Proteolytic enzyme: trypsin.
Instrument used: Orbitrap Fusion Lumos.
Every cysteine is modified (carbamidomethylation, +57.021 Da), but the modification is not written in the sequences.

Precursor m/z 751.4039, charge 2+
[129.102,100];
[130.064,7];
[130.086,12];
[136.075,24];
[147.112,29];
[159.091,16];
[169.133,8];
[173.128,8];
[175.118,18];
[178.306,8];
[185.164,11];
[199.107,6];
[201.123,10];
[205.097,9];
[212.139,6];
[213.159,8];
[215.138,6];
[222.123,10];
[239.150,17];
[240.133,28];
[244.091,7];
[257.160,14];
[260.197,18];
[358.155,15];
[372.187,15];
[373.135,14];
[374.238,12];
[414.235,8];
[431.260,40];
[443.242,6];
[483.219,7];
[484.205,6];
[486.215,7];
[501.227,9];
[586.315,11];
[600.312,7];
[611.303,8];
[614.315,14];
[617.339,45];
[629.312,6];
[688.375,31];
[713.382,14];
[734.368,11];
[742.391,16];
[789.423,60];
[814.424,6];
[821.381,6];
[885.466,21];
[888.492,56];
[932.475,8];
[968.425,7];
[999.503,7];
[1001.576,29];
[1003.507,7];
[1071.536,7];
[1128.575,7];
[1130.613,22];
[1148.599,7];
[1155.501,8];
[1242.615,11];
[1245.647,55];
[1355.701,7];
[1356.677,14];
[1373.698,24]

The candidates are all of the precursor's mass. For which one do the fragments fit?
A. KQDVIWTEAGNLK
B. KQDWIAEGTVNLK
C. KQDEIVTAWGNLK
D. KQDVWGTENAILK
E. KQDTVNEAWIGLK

Candidate C.

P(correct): 99%
Explained peaks:
129.102 y1-H2O
130.086 y1-NH3
147.112 y1
159.091 imm(W)
173.128 int. VT-CO
185.164 int. IV-CO
201.123 int. VT
213.159 int. IV
239.150 b2-H2O
240.133 b2-NH3
244.091 int. QD
257.160 b2
260.197 y2
372.187 b3
373.135 int. QDE
374.238 y3
414.235 y4-NH3
431.260 y4
443.242 b8 2+
483.219 b4-H2O
484.205 b4-NH3
486.215 int. QDEI
501.227 b4
586.315 a5
600.312 y5-NH3
614.315 b5
617.339 y5
688.375 y6
713.382 b6
742.391 parent-H2O 2+
789.423 y7
814.424 b7
885.466 b8
888.492 y8
1001.576 y9
1071.536 b9
1128.575 b10
1130.613 y10
1242.615 b11
1245.647 y11
1355.701 b12
1356.677 y12-NH3
1373.698 y12